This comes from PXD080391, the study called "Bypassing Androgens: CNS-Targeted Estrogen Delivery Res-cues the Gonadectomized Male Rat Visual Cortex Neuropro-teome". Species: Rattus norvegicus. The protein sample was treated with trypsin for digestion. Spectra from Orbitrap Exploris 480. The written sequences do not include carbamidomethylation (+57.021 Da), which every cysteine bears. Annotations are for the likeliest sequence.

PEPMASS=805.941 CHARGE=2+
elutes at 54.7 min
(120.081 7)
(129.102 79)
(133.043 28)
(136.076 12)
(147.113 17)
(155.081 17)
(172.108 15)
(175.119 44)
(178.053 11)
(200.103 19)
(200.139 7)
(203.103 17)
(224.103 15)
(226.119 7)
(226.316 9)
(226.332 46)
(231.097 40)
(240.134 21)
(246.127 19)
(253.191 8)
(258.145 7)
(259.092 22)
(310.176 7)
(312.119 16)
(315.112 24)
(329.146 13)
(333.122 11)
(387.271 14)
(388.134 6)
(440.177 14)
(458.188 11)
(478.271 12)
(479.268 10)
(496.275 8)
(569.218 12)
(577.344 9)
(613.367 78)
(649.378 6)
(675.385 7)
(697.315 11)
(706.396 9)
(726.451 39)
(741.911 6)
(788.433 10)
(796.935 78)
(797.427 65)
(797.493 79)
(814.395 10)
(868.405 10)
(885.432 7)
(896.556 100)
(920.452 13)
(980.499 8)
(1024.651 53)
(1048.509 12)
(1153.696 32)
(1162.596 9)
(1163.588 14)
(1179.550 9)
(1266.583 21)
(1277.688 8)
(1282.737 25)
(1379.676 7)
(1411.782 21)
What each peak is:
y1 +R: 175.119
y3 +LV: 387.271
y5 +PE: 613.367
y6 +L: 726.451
y7 +A: 797.493
y8 +V: 896.556
y9 +K: 1024.651
y10 +E: 1153.696
y11 +E: 1282.737
y12 +E: 1411.782
y12++: 706.396
y13++ +A: 741.911
b2 +QA: 200.103
b3 +E: 329.146
b4 +E: 458.188
b7 +EKV: 814.395
b8 +A: 885.432
b3-NH3: 312.119
b4-H2O: 440.177
b5-H2O: 569.218
b6-H2O: 697.315
b8-NH3: 868.405
b9-H2O: 980.499
a2: 172.108
p-H2O++: 796.935
p-NH3++: 797.427
int. EE-CO: 231.097
int. EK-H2O: 240.134
int. EK: 258.145
int. EE: 259.092
int. EEE: 388.134
Candidate: QAEEEKVALPELVR (confident, 99%)
Mods: none
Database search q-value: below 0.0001
Species: Rattus norvegicus
Residues whose order the peaks leave open: P10-E11, L12-V13